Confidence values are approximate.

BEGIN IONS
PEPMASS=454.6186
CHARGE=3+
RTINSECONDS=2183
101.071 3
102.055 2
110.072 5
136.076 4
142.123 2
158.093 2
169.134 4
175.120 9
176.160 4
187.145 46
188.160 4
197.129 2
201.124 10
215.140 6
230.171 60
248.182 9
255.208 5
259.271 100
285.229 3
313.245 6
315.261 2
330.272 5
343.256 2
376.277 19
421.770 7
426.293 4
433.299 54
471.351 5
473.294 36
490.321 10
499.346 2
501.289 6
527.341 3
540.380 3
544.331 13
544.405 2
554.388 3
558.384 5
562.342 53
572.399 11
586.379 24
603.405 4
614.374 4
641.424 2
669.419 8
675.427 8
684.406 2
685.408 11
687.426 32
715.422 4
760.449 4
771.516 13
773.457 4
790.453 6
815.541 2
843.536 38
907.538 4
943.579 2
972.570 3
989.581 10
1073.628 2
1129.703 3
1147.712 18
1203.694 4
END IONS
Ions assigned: 376.277 y1 +K(+229.16), 433.299 y2 +G, 562.342 y3 +E, 675.427 y4 +L, 790.453 y5 +D, 1147.712 y6 +K(+229.16), 215.140 b2 +TL, 572.399 b3 +K(+229.16), 687.426 b4 +D, 544.331 y3-H2O, 1129.703 y6-H2O, 197.129 b2-H2O, 554.388 b3-H2O, 669.419 b4-H2O, 187.145 a2, 544.405 a3, 586.379 internal LK(+229.16)D, 715.422 internal K(+229.16)DLE, 102.055 immonium E, 230.171 cleaved tag
Best candidate: TLK(+229.16)DLEGK(+229.16) - 0.99
Modifications: a TMT 6/10/11-plex tag on K3 and a TMT 6/10/11-plex tag on K8
Formula: C55[13C]8H110N12[15N]2O18
Monoisotopic mass: 1360.8332 Da
Share of listed intensity explained: 50%
Bonds covered: 6 of 7
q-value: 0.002
Organism: Bacillus subtilis
Precursor neutral mass: 1360.834 Da
Order taken from the database: T1-L2

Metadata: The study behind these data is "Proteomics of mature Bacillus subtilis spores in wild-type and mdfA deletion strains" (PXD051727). This one is from Bacillus subtilis PY79. The peptides come from proteins digested with trypsin. The experiment used Orbitrap Fusion as its mass spectrometer.